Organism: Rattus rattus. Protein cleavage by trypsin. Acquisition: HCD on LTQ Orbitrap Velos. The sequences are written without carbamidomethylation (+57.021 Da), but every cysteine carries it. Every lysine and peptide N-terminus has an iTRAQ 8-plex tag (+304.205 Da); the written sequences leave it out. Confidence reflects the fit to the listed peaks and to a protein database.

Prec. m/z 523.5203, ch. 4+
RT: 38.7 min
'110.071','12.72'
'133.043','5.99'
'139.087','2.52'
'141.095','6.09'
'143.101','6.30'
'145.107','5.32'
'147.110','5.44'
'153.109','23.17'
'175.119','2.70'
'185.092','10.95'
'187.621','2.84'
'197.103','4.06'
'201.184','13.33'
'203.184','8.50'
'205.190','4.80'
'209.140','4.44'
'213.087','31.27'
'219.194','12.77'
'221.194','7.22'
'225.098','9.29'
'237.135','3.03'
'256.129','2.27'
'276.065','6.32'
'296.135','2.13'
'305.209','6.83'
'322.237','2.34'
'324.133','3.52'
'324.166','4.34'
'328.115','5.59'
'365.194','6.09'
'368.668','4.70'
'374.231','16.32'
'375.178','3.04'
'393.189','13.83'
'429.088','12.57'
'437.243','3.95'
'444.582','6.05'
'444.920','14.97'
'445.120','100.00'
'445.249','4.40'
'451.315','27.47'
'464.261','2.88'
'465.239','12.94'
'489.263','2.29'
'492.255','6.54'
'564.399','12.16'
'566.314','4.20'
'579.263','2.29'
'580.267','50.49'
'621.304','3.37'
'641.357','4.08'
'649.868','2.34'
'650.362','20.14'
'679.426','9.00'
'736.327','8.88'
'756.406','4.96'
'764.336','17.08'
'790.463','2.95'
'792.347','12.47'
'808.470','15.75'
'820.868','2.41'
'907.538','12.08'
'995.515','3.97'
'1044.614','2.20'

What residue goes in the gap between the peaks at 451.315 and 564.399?
The residue mass of leucine or isoleucine (L/I) is 113.084, which matches the gap of 113.084.

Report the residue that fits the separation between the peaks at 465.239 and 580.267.
A residue mass of 115.027, that of aspartate (D), matches the observed gap of 115.028.

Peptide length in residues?
It has 13 residues.

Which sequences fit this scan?
CDPDPASHVEDLK - 0.99

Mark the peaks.
451.315 [y(1)] | 564.399 [y(2)] | 679.426 [y(3)] | 808.470 [y(4)] | 907.538 [y(5)] | 566.314 [y(7)++] | 650.362 [y(9)++] | 756.406 [y(11)++] | 465.239 [b(1)] | 580.267 [b(2)] | 792.347 [b(4)] | 764.336 [b(11)++] | 820.868 [b(12)++] | 790.463 [y(4)-H2O] | 641.357 [y(9)-H2O++] | 437.243 [a(1)] | 256.129 [internal PAS] | 296.135 [internal ASH] | 324.166 [internal SHV] | 328.115 [internal DPD] | 393.189 [internal PASH] | 492.255 [internal PASHV] | 621.304 [internal PASHVE] | 110.071 [immonium H] | 133.043 [immonium C(cam)] | 305.209 [tag ion]